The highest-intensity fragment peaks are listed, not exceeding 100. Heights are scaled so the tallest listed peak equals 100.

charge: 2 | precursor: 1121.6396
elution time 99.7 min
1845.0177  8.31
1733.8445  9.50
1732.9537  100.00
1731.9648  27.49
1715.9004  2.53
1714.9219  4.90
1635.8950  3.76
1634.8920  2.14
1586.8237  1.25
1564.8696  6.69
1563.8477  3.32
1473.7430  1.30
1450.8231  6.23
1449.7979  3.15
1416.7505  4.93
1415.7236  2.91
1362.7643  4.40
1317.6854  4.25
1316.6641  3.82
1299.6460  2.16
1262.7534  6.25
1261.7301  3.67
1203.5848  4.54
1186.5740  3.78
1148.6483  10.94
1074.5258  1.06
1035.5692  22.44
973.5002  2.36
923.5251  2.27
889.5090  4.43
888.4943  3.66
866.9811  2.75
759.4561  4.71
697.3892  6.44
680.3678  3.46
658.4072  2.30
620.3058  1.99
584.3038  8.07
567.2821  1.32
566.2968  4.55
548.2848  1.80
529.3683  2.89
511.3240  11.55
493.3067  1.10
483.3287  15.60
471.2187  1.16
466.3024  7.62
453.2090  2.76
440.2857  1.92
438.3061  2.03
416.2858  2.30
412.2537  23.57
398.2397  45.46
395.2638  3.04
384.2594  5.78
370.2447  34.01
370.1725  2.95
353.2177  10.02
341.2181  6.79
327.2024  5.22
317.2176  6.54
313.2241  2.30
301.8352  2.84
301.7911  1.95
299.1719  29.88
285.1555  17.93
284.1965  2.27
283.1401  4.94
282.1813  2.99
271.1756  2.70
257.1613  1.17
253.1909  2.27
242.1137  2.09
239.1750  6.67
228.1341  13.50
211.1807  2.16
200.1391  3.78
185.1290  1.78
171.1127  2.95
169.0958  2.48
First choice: AVGGIIPANSTLIFETELVGIK (prob. 99%)
Molecular formula: C103H172N24O31
Calculated monoisotopic mass: 2241.2620 Da
Precursor mass error: +1.2 ppm
Share of listed intensity explained: 50%
Bond coverage: 18 of 21
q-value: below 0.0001
Protein match: peptidylprolyl isomerase (SMACR_04446, A0A8S8ZUN0)
Residues the ladder does not order: A1-V2, G20-K22
Fragment assignments: 171.1127 b2, 200.1391 a3, 228.1341 b3, 257.1613 a4, 282.1813 int IPA, 283.1401 int PAN, 284.1965 int GII, 285.1555 b4, 317.2176 y3, 327.2024 int VGGI, 341.2181 int GGII, 370.1725 int PANS, 370.2447 a5, 395.2638 int IIPA, 398.2397 b5, 416.2858 y4, 471.2187 int PANST, 483.3287 a6, 493.3067 b6-18, 511.3240 b6, 529.3683 y5, 584.3038 int PANSTL, 658.4072 y6, 759.4561 y7, 888.4943 y8, 1035.5692 y9, 1148.6483 y10, 1261.7301 y11, 1362.7643 y12, 1449.7979 y13, 1563.8477 y14, 1634.8920 y15, 1635.8950 y15+i, 1714.9219 y16-17, 1731.9648 y16, 1845.0177 y17

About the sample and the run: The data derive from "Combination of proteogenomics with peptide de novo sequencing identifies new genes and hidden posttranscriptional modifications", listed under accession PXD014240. Biological source: Sordaria macrospora. The sample: strain: R19027 (wild type); genotype: wild type; genome: PRJNA391581; material: mycelium; time: 7 days; medium: BMM liquid medium; method: trypsin digestion, pH 8. Proteins were cut into peptides with trypsin.